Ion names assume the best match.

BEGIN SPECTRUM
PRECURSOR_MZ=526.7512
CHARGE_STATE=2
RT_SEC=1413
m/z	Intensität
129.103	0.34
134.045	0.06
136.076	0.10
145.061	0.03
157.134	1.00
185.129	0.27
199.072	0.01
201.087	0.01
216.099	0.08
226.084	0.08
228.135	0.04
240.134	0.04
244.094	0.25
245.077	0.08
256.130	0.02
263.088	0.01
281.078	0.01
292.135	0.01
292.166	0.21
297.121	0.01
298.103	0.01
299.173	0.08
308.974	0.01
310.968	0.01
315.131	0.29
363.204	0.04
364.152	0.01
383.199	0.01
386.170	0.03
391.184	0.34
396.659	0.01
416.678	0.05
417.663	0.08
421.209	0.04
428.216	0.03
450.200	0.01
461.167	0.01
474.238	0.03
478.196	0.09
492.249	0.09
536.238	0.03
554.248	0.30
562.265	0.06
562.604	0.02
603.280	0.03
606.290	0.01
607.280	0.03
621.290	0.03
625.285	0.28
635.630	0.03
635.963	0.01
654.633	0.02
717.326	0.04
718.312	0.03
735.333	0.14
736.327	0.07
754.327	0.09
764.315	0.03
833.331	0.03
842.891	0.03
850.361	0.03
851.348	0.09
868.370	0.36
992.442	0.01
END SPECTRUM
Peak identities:
134.045  y1+
136.076  imm Y
157.134  a2+
185.129  b2+
201.087  EA internal
216.099  NE-CO internal
226.084  NE-H2O internal
228.135  IN internal
244.094  NE internal
245.077  y2-H2O+
263.088  y2+
292.166  YK internal
297.121  NEA-H2O internal
299.173  b3+
315.131  NEA internal
363.204  AYK internal
364.152  EAY internal
391.184  y3+
421.209  YKE internal
428.216  b4+
478.196  NEAY internal
492.249  EAYK internal
536.238  y4-H2O+
554.248  y4+
607.280  y5-H2O+
625.285  y5+
754.327  y6+
850.361  y7-H2O+
851.348  y7-NH3+
868.370  y7+
Best match: AINEAYKED [99%]
Molecular formula: C45H69N11O18
Share of listed intensity explained: 77%
Source protein: Annexin A6 (ANXA6, P08133)
Residues: 472-480

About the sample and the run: Organism(s): Homo sapiens. How were the ions fragmented? By HCD.